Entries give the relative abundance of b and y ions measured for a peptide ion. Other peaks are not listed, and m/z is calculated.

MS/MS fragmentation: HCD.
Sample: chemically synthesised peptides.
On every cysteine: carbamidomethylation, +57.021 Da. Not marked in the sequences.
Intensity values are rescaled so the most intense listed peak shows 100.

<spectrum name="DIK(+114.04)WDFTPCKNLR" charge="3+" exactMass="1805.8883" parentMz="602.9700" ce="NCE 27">
<mz_values>175.1190 229.1183 394.2158 402.2459 444.7396 471.2562 518.2739 530.3409 575.7873 657.3355 668.8270 690.3716 772.3624 787.4243 789.8959 846.4379 888.4720 919.4308 1020.4785 1035.5404 1150.5674 1336.6467</mz_values>
<intensity_values>3 10 31 3 6 23 24 4 22 3 100 5 5 45 94 1 5 3 2 7 7 1</intensity_values>
<assignment>"y1" "b2" "y6++" "y3" "y7++" "b3" "y8++" "y4" "y9++" "b4" "y10++" "y5" "b5" "y6" "y11++" "y12++" "y7" "b6" "b7" "y8" "y9" "y10"</assignment>
</spectrum>

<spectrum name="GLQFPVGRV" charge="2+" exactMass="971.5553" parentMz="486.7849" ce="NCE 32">
<mz_values>171.1128 264.1686 299.1714 331.2088 337.7029 430.2773 446.2398 527.3300 674.3984 802.4570</mz_values>
<intensity_values>15 14 22 7 1 6 2 100 50 15</intensity_values>
<assignment>"b2" "y5++" "b3" "y3" "y6++" "y4" "b4" "y5" "y6" "y7"</assignment>
</spectrum>

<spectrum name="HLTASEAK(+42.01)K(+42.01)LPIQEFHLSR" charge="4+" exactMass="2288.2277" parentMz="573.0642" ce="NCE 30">
<mz_values>175.1190 251.1503 262.1510 330.1848 375.2350 376.2050 423.2350 440.7298 458.7354 510.2671 512.2939 515.2775 525.7825 527.3033 550.9824 563.8038 620.3458 639.3097 659.3624 705.3986 710.3468 788.4050 790.4514 880.4523 916.4636 1029.5476 1050.5579 1126.6003</mz_values>
<intensity_values>4 8 5 1 2 11 6 1 5 2 9 7 7 7 3 100 36 12 12 14 13 15 6 14 22 5 10 21</intensity_values>
<assignment>"y1" "b2" "y2" "y5++" "y3" "y9+++" "b4" "b8++" "y7++" "b5" "y4" "y8++" "b9++" "y12+++" "y13+++" "y9++" "y10++" "b6" "y5" "y11++" "b7" "y6" "y12++" "b8" "y7" "y8" "b9" "y9"</assignment>
</spectrum>

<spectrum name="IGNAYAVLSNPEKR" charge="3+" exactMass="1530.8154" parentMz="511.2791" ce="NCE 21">
<mz_values>152.1106 171.1128 285.1557 303.2139 356.1928 365.6957 422.2378 471.7720 507.2906 519.2562 529.3093 588.8222 624.3408 681.3622 689.3617 709.8730 730.3842 843.4683</mz_values>
<intensity_values>1 13 5 3 5 1 2 3 13 1 2 27 15 48 1 100 2 1</intensity_values>
<assignment>"y2++" "b2" "b3" "y2" "b4" "y6++" "y7++" "y8++" "y9++" "b5" "y4" "y10++" "y11++" "y12++" "b7" "y13++" "y6" "y7"</assignment>
</spectrum>